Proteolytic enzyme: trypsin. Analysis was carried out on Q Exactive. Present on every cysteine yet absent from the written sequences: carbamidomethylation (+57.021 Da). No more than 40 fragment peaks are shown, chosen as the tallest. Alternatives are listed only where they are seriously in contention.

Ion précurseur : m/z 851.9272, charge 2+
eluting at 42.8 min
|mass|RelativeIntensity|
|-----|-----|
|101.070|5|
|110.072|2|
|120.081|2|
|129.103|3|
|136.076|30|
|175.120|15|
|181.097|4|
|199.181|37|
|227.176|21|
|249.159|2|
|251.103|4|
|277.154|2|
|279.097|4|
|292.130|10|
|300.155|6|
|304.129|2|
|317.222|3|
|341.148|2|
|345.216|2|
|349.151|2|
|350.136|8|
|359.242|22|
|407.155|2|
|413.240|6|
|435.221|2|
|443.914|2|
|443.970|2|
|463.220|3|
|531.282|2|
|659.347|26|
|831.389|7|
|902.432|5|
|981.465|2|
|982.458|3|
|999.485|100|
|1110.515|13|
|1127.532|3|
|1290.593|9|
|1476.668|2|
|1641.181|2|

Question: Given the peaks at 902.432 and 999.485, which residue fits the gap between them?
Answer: A difference of 97.053 is observed; it matches proline (P), residue mass 97.053.

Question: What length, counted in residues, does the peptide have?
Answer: 16 amino acid residues.

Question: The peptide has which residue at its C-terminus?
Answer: Arginine, written R.

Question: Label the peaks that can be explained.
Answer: 101.070 (imm. Q) | 136.076 (imm. Y) | 175.120 (y1) | 199.181 (a2) | 227.176 (b2) | 251.103 (internal DY-CO) | 279.097 (internal DY) | 292.130 (internal YQ) | 300.155 (internal IAD) | 341.148 (internal PAGD) | 350.136 (internal ADY) | 359.242 (y3) | 407.155 (internal DYQ) | 413.240 (b4) | 463.220 (internal IADY) | 531.282 (y5) | 659.347 (y6) | 831.389 (y8) | 902.432 (y9) | 981.465 (y10-H2O) | 982.458 (y10-NH3) | 999.485 (y10) | 1110.515 (y11-NH3) | 1127.532 (y11) | 1290.593 (y12) | 1476.668 (y14)

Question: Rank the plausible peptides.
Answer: LIADYQPAGDQGDAIR, probability 99%

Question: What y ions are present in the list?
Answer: y1, y3, y5, y6, y8, y9, y10, y11, y12 and y14.

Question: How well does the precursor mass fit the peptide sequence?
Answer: The expected m/z is 851.9234, making the error +4.5 ppm.

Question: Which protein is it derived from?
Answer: UvrABC system protein B (uvrB, A0AA87NSV6, Treponema medium), residues 6 to 21.

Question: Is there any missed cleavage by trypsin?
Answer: It has none.